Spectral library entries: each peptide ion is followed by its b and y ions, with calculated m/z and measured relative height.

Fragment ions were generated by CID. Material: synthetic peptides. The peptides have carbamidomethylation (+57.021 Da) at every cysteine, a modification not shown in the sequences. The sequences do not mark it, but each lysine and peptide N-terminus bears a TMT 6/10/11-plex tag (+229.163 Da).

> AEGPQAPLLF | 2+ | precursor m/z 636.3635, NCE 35
279.170 6 y2
392.254 6 y3
489.307 65 y4
560.344 10 y5
712.383 15 b5
783.420 100 b6
993.557 25 b8

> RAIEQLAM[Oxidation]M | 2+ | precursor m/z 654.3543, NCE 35
457.308 14 b2
470.793 14 b6²⁺
506.311 100 b7²⁺
570.393 14 b3
579.829 86 b8²⁺
699.435 29 b4
940.578 14 b6
1011.615 29 b7

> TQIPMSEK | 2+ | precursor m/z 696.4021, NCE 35
331.218 7 b1
376.276 13 y1
410.725 1 y5²⁺
459.276 39 b2
505.318 4 y2
572.361 54 b3
592.350 7 y3
669.413 1 b4
723.391 3 y4
800.454 4 b5
820.444 100 y5
887.486 2 b6
933.528 11 y6
1016.528 8 b7
1061.586 7 y7

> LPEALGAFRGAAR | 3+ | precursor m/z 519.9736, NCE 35
175.119 6 y1
187.611 1 y4²⁺
339.196 3 y6²⁺
343.254 24 b1
374.215 11 y4
374.714 3 y7²⁺
403.225 3 y8²⁺
440.307 2 b2
459.767 3 y9²⁺
495.286 38 y10²⁺
559.807 3 y11²⁺
569.350 26 b3
592.853 7 b9²⁺
608.333 100 y12²⁺
621.364 2 b10²⁺
640.387 27 b4
656.882 9 b11²⁺
677.384 1 y6
692.401 38 b12²⁺
753.471 6 b5
810.492 4 b6
881.529 4 b7